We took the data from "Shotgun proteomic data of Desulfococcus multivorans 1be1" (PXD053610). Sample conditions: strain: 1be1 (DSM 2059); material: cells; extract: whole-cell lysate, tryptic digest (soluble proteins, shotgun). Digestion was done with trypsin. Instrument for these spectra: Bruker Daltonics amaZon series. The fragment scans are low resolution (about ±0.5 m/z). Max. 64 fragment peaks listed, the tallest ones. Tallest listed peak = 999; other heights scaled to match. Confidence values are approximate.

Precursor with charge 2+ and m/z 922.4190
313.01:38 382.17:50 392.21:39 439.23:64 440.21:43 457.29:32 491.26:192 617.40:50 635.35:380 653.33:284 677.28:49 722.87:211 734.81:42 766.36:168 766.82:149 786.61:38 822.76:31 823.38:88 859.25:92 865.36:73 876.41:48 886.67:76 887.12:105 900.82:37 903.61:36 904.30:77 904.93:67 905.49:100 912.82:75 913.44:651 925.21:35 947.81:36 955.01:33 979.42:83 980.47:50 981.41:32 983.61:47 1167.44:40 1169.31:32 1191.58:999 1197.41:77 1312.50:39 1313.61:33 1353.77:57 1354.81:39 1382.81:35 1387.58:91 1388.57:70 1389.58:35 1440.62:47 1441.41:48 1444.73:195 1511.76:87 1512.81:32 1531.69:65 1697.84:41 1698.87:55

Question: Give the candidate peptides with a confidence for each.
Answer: AGALSGPVPDC(cam)AAWSAADK
Confidence: 0.99
Close rivals: n/a

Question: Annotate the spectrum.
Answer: y11 = 1191.58; p-H2O^2+ = 913.44; b8-H2O = 635.35; b8 = 653.33; y14^2+ = 722.87; y14 = 1444.73; y5 = 491.26; y15^2+ = 766.36; y18^2+ = 887.12; y13 = 1387.58; y16^2+ = 823.38; b16 = 1511.76; y9 = 979.42; b10 = 865.36; y13 iso1 = 1388.57; y15 = 1531.69; b6-H2O = 439.23; b14 = 1353.77; y17-NH3 = 1698.87; y9 iso1 = 980.47; b5-H2O = 382.17; y6 = 677.28; b15 = 1440.62; b13 = 1167.44; b14 iso1 = 1354.81; b4 = 313.01; b6 = 457.29; b16 iso1 = 1512.81

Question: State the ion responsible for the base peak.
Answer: The ion y11 accounts for m/z 1191.58: the last 11 residues (PDCAAWSAADK), charge 1+.

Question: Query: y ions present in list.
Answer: y5, y6, y9, y11, y13, y14, y15, y16 and y18.

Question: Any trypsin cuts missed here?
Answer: It has none.